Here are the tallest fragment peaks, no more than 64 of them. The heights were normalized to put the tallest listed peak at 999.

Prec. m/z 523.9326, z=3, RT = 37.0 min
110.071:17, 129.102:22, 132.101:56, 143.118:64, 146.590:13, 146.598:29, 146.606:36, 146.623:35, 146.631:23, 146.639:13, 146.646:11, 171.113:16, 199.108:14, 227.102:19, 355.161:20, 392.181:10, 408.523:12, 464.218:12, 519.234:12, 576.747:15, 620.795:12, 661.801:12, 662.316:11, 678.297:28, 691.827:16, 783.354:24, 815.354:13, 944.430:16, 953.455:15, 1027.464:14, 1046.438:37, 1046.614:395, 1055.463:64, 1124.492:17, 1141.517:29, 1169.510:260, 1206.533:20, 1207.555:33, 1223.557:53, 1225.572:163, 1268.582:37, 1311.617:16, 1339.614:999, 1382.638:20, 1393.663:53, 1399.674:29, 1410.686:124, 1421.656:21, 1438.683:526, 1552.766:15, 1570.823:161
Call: GLPEQHGPHGSQNVL, probability 0.90
Chemical formula: C67H104N22O22
Calculated monoisotopic mass: 1568.7696 Da
Intensity explained: 59%
Protein: Zinc finger protein ZIC 2 (ZIC2, O95409)
Measured neutral mass: 1568.776 Da
Residues whose order the peaks leave open: G1-L2, P3-H9, G10-Q12
Interpreted peaks: y1 = 132.101 | y13 = 1399.674 | b2 = 171.113 | b9 = 953.455 | b12 = 1225.572 | b13 = 1339.614 | b14 = 1438.683 | y13-NH3 = 1382.638 | y13-NH3^2 = 691.827 | b12-H2O = 1207.555 | b13-NH3^2 = 661.801 | b14-NH3 = 1421.656 | a2 = 143.118 | a13 = 1311.617 | a14 = 1410.686 | int PE-CO = 199.108 | int PE = 227.102 | int PEQ = 355.161 | immonium H = 110.071

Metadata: Sample species: Homo sapiens. The sample: run type: fraction series; strain: SK-N-MC expressing HLA-A*02:01; material: cells; health: Ewing sarcoma; treatment: untreated; extract: HLA class I peptides (bb7.2 immunoprecipitation); fraction: 5. Peptides analyzed as is, no protease digest. Measurements were performed with Orbitrap Fusion as the instrument.